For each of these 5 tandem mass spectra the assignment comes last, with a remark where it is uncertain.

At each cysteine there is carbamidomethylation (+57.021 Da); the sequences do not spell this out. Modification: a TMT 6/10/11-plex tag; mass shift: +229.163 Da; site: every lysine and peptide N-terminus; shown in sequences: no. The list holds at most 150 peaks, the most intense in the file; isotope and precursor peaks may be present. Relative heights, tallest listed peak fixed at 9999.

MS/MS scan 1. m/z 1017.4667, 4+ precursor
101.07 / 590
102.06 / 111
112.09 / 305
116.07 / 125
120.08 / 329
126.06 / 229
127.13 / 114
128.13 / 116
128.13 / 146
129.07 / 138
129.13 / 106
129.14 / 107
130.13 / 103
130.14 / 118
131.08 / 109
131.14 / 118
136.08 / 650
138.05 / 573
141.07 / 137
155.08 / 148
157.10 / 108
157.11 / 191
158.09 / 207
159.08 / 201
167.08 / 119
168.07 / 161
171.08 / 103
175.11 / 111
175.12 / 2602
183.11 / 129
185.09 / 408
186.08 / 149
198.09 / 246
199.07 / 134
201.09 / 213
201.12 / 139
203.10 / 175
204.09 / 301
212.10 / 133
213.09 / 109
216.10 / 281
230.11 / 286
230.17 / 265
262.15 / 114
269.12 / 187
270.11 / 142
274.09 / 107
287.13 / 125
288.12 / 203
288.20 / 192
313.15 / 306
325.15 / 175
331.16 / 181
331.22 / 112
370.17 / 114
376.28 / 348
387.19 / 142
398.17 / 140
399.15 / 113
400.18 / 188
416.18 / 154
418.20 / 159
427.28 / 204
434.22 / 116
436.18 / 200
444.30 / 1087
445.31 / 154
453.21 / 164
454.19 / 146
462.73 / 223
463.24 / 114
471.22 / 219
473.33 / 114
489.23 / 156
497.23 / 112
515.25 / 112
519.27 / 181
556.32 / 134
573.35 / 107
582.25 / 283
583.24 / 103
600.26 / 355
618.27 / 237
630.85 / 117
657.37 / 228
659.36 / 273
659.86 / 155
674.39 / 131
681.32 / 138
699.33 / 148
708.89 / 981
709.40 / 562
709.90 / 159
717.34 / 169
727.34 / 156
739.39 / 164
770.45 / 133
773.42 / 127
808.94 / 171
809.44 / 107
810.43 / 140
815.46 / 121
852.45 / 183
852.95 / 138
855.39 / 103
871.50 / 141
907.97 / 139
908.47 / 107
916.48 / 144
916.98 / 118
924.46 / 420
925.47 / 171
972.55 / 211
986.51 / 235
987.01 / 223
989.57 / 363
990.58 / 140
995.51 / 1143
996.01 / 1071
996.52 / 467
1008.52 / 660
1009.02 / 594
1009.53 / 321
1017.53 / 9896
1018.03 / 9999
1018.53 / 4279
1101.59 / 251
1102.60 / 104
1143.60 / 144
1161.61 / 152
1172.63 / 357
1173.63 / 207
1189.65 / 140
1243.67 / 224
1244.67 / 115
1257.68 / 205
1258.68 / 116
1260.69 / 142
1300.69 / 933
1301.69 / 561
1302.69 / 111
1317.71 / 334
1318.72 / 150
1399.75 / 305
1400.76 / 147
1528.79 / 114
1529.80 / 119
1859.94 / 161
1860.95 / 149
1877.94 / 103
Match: unidentified
Neutral mass: 4065.838 Da

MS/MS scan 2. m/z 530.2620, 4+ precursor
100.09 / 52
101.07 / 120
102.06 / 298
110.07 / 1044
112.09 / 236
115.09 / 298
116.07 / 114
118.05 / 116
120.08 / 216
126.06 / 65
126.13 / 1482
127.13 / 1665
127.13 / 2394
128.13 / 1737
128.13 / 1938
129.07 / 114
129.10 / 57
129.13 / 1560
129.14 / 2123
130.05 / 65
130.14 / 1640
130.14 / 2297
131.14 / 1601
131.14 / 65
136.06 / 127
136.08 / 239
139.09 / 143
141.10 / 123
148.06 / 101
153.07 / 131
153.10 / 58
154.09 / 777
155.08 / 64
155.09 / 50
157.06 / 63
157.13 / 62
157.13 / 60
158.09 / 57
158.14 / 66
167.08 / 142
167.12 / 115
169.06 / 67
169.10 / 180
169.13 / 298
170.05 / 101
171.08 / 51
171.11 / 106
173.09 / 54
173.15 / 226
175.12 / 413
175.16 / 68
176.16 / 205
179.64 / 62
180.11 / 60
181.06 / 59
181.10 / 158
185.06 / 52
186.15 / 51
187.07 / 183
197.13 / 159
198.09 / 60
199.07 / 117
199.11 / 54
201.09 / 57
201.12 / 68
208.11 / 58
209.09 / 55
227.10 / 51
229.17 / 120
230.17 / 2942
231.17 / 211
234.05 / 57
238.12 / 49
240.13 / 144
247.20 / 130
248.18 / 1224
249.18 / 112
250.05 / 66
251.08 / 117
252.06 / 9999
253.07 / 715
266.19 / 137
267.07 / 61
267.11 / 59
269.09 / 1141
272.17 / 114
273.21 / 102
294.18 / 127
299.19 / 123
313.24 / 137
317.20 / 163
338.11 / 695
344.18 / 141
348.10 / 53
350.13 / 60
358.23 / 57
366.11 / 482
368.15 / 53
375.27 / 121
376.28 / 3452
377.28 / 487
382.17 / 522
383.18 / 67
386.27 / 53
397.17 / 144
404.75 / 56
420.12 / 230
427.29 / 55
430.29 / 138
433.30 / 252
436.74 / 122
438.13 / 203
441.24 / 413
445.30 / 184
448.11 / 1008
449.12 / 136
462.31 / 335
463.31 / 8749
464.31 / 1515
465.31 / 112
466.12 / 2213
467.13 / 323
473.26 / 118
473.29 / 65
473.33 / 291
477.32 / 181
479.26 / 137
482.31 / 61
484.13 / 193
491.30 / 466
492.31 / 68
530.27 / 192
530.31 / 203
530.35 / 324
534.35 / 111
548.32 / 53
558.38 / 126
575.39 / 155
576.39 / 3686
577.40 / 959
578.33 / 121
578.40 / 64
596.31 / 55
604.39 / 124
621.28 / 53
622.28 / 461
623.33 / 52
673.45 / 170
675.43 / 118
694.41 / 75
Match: KEMT[Phospho]FTS[Phospho]VLSNSR
Chance of being right: 50%
Not ruled out: KEMT[Phospho]FT[Phospho]SVLSNSR (confidence 25%); KEMTFT[Phospho]S[Phospho]VLSNSR (confidence 15%)
Neutral mass: 2117.019 Da
Fragment matches, taking the likeliest candidate:
ion	m/z
immonium F	120.08
y1	175.12
y3	376.28
y3 isotope	377.28
y4	463.31
y4 isotope	464.31
b4-98^2	466.12
y5	576.39
y5 isotope	577.40

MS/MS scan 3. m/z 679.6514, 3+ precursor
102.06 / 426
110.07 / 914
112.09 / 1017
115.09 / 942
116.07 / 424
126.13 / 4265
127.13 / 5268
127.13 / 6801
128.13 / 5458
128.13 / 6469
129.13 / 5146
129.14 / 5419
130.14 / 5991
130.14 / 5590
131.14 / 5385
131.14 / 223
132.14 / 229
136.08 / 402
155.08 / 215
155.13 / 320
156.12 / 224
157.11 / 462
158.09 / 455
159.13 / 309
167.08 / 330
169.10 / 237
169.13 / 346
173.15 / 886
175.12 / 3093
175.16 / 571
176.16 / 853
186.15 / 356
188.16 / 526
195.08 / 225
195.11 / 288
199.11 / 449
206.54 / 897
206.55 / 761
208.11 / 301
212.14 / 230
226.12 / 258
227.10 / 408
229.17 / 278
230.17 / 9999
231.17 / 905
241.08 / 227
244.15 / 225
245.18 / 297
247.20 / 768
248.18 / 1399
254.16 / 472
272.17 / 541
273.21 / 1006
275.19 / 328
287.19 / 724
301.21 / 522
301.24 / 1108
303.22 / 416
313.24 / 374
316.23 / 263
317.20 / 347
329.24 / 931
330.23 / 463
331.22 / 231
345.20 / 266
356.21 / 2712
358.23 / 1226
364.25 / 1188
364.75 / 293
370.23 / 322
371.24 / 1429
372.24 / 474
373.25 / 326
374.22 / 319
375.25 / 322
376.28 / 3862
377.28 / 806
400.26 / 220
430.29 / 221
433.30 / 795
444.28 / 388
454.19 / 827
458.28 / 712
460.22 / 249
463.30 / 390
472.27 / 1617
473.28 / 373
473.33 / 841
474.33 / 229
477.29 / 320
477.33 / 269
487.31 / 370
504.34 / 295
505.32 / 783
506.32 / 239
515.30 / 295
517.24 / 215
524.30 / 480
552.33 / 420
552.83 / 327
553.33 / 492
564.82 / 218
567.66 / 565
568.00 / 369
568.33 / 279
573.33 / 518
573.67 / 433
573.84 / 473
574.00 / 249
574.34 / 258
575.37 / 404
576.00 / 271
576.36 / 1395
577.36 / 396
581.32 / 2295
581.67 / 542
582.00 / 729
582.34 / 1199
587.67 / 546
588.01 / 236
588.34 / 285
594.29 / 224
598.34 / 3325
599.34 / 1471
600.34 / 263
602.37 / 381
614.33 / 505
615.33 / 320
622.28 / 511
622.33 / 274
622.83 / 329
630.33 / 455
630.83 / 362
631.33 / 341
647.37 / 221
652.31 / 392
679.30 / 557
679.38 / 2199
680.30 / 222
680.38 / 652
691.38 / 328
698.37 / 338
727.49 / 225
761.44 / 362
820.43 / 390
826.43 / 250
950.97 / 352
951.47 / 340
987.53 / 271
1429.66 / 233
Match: TRS[Phospho]T[Phospho]PRPT[Phospho]ARAPTR
Chance of being right: 20%
Not ruled out: TRST[Phospho]PRPT[Phospho]ARAPT[Phospho]R (confidence 15%); TRS[Phospho]T[Phospho]PRPTARAPT[Phospho]R (confidence 10%); TRS[Phospho]TPRPT[Phospho]ARAPT[Phospho]R (confidence 10%)
Neutral mass: 2035.932 Da
Fragment matches, taking the likeliest candidate:
ion	m/z
y1	175.12
a1	303.22
y3-17	356.21
y4	444.28
b2	487.31

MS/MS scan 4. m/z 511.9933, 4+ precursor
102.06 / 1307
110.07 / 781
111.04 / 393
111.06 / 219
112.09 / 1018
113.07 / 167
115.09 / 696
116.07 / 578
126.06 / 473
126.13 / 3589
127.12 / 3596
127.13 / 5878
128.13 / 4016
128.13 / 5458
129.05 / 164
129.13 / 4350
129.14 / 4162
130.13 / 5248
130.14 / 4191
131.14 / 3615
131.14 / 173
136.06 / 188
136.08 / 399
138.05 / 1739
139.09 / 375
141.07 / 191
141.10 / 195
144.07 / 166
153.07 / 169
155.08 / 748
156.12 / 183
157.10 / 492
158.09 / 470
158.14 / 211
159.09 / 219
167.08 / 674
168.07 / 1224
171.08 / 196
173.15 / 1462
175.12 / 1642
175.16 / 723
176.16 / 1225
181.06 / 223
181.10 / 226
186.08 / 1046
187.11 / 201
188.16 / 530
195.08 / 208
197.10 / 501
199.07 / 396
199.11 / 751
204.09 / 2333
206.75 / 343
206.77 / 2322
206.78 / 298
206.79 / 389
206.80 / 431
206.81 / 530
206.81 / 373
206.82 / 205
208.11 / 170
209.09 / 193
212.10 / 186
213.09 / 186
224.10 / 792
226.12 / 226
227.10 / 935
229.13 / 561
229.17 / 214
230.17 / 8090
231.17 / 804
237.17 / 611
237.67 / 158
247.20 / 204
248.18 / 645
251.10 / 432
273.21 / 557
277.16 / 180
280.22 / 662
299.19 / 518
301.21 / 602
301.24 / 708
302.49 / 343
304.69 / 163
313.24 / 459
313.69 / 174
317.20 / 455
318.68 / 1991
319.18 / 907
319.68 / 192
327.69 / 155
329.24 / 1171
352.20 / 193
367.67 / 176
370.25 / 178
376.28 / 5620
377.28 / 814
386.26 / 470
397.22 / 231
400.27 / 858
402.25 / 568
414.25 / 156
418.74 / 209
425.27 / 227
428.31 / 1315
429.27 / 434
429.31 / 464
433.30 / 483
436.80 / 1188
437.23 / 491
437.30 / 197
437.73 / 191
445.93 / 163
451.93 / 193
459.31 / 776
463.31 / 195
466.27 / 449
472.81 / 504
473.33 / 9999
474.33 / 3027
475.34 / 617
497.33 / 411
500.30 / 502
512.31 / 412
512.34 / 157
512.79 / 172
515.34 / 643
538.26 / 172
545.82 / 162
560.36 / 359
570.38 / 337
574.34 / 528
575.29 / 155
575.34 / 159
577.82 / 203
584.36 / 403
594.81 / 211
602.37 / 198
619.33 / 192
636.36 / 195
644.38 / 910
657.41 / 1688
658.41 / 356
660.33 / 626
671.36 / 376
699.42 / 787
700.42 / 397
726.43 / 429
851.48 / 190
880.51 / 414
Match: VNAWRDPPT[Phospho]PEATANP
Chance of being right: 85%
Not ruled out: VNAWRDPPTPEAT[Phospho]ANP (confidence 5%)
Theoretical neutral mass: 2043.9618 Da
Neutral mass: 2043.944 Da
Fragment matches, taking the likeliest candidate:
ion	m/z
y2	230.17
b1	329.24
y4	402.25
y5	473.33
y5 isotope	474.33
y7	699.42

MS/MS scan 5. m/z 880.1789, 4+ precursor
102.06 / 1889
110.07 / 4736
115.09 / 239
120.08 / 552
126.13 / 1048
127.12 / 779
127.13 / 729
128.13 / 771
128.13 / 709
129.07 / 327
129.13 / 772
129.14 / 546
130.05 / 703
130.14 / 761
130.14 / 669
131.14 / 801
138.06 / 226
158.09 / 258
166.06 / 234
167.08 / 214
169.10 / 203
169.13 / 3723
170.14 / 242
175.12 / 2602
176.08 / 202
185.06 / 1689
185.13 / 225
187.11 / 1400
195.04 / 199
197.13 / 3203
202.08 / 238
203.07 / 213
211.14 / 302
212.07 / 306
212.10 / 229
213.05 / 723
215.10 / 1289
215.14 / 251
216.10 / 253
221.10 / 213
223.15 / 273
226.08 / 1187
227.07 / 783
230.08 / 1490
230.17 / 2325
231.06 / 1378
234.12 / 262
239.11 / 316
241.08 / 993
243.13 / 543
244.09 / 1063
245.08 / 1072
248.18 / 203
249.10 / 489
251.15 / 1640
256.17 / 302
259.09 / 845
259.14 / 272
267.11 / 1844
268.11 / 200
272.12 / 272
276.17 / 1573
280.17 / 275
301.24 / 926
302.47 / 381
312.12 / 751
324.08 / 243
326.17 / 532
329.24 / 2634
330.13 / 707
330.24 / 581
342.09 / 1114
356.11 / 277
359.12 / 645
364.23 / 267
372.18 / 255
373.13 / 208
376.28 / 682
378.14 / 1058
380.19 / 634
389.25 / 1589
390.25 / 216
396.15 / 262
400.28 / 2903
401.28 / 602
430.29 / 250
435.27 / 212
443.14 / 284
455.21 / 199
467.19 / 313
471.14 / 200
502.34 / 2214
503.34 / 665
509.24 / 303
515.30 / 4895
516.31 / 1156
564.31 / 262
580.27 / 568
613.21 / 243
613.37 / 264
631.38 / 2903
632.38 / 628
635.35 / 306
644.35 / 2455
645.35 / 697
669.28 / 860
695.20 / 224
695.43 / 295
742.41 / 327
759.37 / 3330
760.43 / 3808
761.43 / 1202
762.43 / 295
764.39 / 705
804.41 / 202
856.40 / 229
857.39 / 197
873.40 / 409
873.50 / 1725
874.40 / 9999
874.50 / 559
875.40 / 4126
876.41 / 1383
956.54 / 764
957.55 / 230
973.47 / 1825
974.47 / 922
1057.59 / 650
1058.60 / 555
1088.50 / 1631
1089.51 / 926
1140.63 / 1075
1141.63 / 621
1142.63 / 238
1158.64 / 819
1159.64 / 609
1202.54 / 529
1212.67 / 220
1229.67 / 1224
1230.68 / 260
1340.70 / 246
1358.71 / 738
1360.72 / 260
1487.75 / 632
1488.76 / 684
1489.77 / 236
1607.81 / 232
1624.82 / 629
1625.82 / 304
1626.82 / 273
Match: no confident match
Neutral mass: 3516.686 Da

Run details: In terms of species, the sample is from Homo sapiens. The study examines how estrogen signaling in breast cancer cells acts upstream and downstream of mTORC1 by comparing phosphoproteomes of cells treated with estrogen alone or with estrogen plus the mTOR inhibitor rapamycin. The samples were TMT-labelled and pooled, and each run holds all conditions mixed. MS used: Q Exactive. Expect fragment mass errors of up to 0.5 m/z.